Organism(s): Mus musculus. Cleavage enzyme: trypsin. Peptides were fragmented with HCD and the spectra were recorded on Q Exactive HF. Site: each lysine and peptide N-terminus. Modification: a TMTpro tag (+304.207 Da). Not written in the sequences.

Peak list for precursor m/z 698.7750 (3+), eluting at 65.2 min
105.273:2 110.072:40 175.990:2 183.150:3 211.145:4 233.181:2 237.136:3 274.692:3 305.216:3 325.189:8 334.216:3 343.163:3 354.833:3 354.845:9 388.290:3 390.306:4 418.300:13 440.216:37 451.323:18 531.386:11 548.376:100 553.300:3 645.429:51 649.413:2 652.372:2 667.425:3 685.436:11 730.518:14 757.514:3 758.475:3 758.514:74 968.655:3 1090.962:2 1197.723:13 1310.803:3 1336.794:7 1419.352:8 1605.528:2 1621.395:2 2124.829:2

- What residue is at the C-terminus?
  Lysine, K.

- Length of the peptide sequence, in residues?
  Its length is 13 residues.

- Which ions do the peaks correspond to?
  {"y1": 451.323, "y2": 548.376, "y2++": 274.692, "y3": 685.436, "y9": 1336.794, "b1": 418.300, "b2": 531.386, "b3": 645.429, "b4": 758.514, "b6": 968.655, "b8": 1197.723, "b9": 1310.803, "y3-H2O": 667.425, "a1": 390.306, "a4": 730.518, "int(IP-CO)": 183.150, "int(IP)": 211.145, "int(VH)": 237.136, "int(NIP)": 325.189, "int(IND)": 343.163, "int(PIND)": 440.216, "int(PINDI)": 553.300, "int(PINDIV)": 652.372, "imm H": 110.072, "tag ion": 305.216}

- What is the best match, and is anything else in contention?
  LLNIPINDIVHPK
Assignment confidence: near certain, 99%

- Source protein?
  DnaJ homolog subfamily B member 13 (Dnajb13, Q80Y75), residues 256 to 268.

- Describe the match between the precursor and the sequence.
  A theoretical m/z of 698.7692 puts the error at +8.3 ppm.